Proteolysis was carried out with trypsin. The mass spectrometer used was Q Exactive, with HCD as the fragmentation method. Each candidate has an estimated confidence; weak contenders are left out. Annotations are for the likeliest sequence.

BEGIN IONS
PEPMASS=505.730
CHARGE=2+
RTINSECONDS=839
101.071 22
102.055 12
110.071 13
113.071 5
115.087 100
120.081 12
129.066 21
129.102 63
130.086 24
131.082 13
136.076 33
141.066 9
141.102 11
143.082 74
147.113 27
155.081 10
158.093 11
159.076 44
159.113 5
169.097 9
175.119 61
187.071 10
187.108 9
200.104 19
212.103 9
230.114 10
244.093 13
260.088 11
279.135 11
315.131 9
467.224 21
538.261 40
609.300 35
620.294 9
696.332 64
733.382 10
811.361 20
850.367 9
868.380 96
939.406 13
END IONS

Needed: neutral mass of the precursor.
1009.445 Da, found by subtracting 1.00728 from the m/z and multiplying the difference by 2.

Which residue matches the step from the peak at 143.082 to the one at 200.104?
The match is glycine (G): gap 57.022, residue mass 57.021.

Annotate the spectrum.
mz,ion
175.119,y(1) +R
467.224,y(3) +YE
538.261,y(4) +A
609.300,y(5) +A
696.332,y(6) +S
811.361,y(7) +D
868.380,y(8) +G
143.082,b(2) +AA
200.104,b(3) +G
315.131,b(4) +D
158.093,y(1)-NH3
850.367,y(8)-H2O
115.087,a(2)
101.071,AG-CO internal
129.066,AG internal
131.082,SA-CO internal
141.066,SA-H2O internal
159.076,SA internal
212.103,SAA-H2O internal
230.114,SAA internal
244.093,AGD internal
260.088,GDS internal
102.055,imm E
136.076,imm Y

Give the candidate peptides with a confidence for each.
* AAGDSAAYER (99%)